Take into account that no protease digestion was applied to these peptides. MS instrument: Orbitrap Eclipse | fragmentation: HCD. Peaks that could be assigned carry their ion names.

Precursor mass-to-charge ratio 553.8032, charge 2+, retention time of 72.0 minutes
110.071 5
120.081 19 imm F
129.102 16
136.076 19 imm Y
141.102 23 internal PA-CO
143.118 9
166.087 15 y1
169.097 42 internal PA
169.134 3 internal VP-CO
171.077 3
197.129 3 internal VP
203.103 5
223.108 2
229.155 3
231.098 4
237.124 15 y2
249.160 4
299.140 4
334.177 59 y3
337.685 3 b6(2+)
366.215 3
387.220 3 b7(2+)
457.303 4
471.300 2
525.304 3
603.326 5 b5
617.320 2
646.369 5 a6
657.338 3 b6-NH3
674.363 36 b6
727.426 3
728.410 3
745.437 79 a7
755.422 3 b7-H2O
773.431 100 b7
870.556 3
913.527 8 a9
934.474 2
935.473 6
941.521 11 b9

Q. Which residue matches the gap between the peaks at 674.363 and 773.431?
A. The interval measures 99.068 and matches valine (V), residue mass 99.068.

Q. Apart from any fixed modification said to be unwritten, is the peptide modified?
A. No, there is none to report.

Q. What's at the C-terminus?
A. The residue is phenylalanine (F).

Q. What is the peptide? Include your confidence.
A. RPYSVAVPAF, probability 99%

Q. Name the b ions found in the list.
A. b5, b6, b7 and b9.

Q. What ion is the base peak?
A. What appears at m/z 773.431 is b7, namely the first 7 residues (RPYSVAV), charge 1+.

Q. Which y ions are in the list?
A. y1, y2 and y3.

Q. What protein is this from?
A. BAR/IMD domain-containing adapter protein 2 (BAIAP2, Q9UQB8), residues 489 to 498.